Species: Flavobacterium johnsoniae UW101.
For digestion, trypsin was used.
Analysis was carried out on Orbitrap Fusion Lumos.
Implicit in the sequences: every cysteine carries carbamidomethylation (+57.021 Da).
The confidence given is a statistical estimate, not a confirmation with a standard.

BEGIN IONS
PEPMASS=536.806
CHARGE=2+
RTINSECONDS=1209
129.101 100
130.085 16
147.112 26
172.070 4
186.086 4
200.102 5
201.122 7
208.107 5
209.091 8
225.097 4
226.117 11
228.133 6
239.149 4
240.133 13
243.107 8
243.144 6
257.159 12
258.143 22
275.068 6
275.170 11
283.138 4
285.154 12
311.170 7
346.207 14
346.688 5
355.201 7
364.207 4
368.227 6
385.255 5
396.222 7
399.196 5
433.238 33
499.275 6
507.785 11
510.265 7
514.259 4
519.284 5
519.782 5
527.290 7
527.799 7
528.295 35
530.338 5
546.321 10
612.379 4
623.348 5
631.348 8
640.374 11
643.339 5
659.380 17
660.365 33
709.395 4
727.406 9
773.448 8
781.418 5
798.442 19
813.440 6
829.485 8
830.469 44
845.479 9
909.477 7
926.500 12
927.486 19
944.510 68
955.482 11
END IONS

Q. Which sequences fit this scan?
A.
  KNGINISAQK, 99%

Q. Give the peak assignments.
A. y1-H2O (129.101), y1-NH3 (130.085), y1 (147.112), int. NG (172.070), int. AQ (200.102), int. IS (201.122), b2-NH3 (226.117), int. IN (228.133), b2 (243.144), y2-H2O (257.159), y2-NH3 (258.143), y2 (275.170), b3-NH3 (283.138), int. NGI (285.154), y3 (346.207), b7-H2O++ (355.201), b7++ (364.207), b4-NH3 (396.222), int. NGIN (399.196), y4 (433.238), b5-NH3 (510.265), b5 (527.290), p-H2O++ (527.799), p-NH3++ (528.295), y5 (546.321), a6 (612.379), b6-NH3 (623.348), b6 (640.374), y6-NH3 (643.339), y6 (660.365), b7-H2O (709.395), b7 (727.406), y7 (773.448), b8-NH3 (781.418), b8 (798.442), y8-NH3 (813.440), y8 (830.469), b9-NH3 (909.477), b9 (926.500), y9-NH3 (927.486), y9 (944.510)

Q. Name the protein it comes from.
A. protein-tyrosine-phosphatase (Fjoh_0006, A5FP29), residues 58 to 67.

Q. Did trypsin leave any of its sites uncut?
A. Cleavage did not occur after K1; the total is 1.

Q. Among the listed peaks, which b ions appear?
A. b2, b5, b6, b7, b8 and b9.

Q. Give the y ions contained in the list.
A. y1, y2, y3, y4, y5, y6, y7, y8 and y9.